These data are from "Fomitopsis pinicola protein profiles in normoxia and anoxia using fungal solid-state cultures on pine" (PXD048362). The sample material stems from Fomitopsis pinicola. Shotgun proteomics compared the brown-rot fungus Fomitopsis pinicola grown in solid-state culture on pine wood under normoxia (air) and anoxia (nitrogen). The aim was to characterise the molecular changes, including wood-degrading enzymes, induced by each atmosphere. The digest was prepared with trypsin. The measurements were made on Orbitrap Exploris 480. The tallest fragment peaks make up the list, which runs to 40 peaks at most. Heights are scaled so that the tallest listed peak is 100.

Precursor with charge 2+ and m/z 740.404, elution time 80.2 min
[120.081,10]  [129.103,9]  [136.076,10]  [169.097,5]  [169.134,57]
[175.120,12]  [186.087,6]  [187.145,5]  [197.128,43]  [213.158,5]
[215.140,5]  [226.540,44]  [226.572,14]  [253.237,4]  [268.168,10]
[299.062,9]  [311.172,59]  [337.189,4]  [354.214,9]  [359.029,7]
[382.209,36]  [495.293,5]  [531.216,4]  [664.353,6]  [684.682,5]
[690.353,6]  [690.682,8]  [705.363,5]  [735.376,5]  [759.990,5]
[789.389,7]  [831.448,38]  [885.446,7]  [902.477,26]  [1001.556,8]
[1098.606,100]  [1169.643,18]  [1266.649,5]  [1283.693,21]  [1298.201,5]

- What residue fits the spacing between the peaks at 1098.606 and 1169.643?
  A difference of 71.037 is observed; it matches alanine (A), residue mass 71.037.

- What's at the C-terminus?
  R = arginine.

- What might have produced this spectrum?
  PVNAPVAPVANFQR (99%)

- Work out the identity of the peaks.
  {"y(1)": 175.120, "y(7)": 831.448, "y(8)": 902.477, "y(9)": 1001.556, "y(10)": 1098.606, "y(11)": 1169.643, "y(12)": 1283.693, "b(2)": 197.128, "b(3)": 311.172, "b(4)": 382.209, "y(12)-17": 1266.649, "a(2)": 169.134, "a(4)": 354.214, "internal AP": 169.097, "internal NA": 186.087, "internal APV": 268.168, "imm. F": 120.081}

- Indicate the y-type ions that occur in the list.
  y1, y7, y8, y9, y10, y11 and y12.

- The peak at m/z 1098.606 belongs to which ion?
  That's y(10) at m/z 1098.606, in other words the last 10 residues (PVAPVANFQR), charge 1+.